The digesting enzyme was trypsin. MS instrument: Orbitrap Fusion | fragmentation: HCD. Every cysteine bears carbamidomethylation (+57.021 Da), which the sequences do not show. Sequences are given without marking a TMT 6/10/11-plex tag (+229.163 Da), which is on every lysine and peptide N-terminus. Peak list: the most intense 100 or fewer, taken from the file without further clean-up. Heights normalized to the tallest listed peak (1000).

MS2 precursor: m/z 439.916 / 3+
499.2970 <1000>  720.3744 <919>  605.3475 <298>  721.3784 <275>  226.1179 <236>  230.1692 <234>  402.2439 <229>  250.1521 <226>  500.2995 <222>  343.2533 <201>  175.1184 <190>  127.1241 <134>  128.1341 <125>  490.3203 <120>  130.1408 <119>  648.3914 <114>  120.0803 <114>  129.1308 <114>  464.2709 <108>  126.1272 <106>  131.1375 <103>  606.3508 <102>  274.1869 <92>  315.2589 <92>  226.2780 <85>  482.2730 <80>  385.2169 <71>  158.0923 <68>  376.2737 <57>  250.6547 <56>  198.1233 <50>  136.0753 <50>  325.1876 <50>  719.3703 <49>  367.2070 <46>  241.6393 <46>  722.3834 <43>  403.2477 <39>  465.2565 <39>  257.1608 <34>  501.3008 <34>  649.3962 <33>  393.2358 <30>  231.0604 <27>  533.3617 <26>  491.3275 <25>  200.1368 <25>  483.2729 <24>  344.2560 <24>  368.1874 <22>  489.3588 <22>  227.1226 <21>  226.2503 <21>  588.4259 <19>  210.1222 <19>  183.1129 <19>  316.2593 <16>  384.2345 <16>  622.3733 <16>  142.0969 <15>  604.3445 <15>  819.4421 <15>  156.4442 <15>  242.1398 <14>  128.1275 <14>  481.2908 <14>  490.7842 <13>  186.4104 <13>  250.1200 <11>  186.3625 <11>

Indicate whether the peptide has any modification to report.
No.

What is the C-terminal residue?
R = arginine.

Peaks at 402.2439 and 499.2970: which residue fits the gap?
Spacing 97.0531 -> proline (P), residue mass 97.0528.

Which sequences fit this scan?
1. LFDDVPQVR - 99%

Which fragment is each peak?
imm. F 120.0803; reporter 126.1272; reporter 127.1241; reporter 128.1275; reporter 128.1341; reporter 129.1308; reporter 130.1408; reporter 131.1375; y1-17 158.0923; y1 175.1184; PQ-28 internal 198.1233; PQ internal 226.1179; PQ internal iso1 227.1226; whole tag 230.1692; DD internal 231.0604; y4-17^2 241.6393; y4-17^2 iso1 242.1398; y4^2 250.1521; y4^2 iso1 250.6547; y2-17 257.1608; y2 274.1869; a1 315.2589; a1 iso1 316.2593; VPQ internal 325.1876; b1 343.2533; b1 iso1 344.2560; y3-18 384.2345; y3-17 385.2169; y3 402.2439; y3 iso1 403.2477; y4-17 482.2730; y4-17 iso1 483.2729; b2 490.3203; b2 iso1 491.3275; y4 499.2970; y4 iso1 500.2995; y4 iso2 501.3008; b3 605.3475; b3 iso1 606.3508; b4 720.3744; b4 iso1 721.3784; b4 iso2 722.3834; b5 819.4421

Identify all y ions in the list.
y1, y2, y3 and y4.

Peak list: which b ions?
b1, b2, b3, b4 and b5.

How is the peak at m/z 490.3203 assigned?
What appears at m/z 490.3203 is b2, namely the first 2 residues (LF), charge 1+.